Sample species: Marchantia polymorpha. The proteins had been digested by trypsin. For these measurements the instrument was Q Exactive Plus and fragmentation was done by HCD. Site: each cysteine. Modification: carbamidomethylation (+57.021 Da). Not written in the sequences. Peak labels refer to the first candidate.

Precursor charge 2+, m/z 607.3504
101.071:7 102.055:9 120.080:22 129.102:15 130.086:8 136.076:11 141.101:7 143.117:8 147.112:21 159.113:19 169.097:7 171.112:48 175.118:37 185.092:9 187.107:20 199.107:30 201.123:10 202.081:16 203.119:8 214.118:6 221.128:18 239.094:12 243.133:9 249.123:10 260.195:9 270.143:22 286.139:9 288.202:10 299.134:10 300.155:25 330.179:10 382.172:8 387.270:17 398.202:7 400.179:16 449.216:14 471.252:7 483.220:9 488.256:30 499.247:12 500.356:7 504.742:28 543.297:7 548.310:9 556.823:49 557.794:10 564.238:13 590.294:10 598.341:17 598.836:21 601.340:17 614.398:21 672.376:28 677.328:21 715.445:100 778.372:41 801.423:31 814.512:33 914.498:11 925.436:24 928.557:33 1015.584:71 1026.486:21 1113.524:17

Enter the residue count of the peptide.
11 residues in total.

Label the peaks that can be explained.
175.118: y1 +R | 288.202: y2 +I | 387.270: y3 +V | 500.356: y4 +I | 614.398: y5 +N | 715.445: y6 +T | 814.512: y7 +V | 928.557: y8 +N | 1015.584: y9 +S | 556.823: y10++ +P | 199.107: b2 +TP | 286.139: b3 +S | 400.179: b4 +N | 499.247: b5 +V | 548.310: y10-NH3++ | 382.172: b4-H2O | 171.112: a2 | 471.252: a5 | 598.341: prec-H2O++ | 598.836: prec-NH3++ | 185.092: internal PS | 201.123: internal VT | 202.081: internal SN | 214.118: internal NV | 299.134: internal PSN | 398.202: internal PSNV

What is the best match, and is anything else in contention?
TPSNVTNIVIR
Reliability: very high

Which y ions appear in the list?
y1, y2, y3, y4, y5, y6, y7, y8, y9 and y10.

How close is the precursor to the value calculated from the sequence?
The theoretical value, m/z 607.3486, yields a relative error of +3.0 ppm.